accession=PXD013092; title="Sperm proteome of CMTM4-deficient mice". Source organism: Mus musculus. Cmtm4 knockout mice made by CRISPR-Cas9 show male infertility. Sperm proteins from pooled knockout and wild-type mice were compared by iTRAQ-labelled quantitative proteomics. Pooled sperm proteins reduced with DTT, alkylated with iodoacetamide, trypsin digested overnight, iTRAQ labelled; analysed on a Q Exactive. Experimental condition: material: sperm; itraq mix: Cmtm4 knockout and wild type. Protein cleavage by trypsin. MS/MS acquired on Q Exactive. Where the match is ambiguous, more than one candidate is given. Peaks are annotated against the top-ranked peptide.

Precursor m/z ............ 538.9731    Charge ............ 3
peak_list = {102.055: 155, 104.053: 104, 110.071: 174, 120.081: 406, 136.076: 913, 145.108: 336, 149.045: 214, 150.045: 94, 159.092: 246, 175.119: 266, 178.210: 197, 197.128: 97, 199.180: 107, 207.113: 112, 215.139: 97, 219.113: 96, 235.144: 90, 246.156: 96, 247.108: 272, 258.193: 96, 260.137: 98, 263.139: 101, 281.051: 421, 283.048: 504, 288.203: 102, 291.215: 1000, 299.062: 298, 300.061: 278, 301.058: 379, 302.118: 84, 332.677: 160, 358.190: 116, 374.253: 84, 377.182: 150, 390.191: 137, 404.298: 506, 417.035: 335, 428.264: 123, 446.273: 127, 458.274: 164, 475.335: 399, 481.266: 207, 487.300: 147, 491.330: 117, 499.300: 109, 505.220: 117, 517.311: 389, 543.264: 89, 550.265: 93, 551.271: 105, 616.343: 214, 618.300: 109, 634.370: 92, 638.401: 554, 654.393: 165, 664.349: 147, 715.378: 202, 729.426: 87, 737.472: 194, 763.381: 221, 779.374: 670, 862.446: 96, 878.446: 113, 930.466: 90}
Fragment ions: 291.215 is y(1), 404.298 is y(2), 475.335 is y(3), 638.401 is y(4), 737.472 is y(5), 246.156 is b(1), 446.273 is b(3), 517.311 is b(4), 664.349 is b(5), 779.374 is b(6), 878.446 is b(7), 428.264 is b(3)-H2O, 499.300 is b(4)-H2O, 715.378 is b(6)-CH4SO, 104.053 is imm(M), 136.076 is imm(Y), 145.108 is whole tag
Peptide candidates:
- (+144.10)-TVTAM(+15.99)DVVYALK(+144.10)	high, 99%
Precursor error: +2.0 ppm
Share of listed intensity explained: 43%
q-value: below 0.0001
Measured neutral mass: 1613.897 Da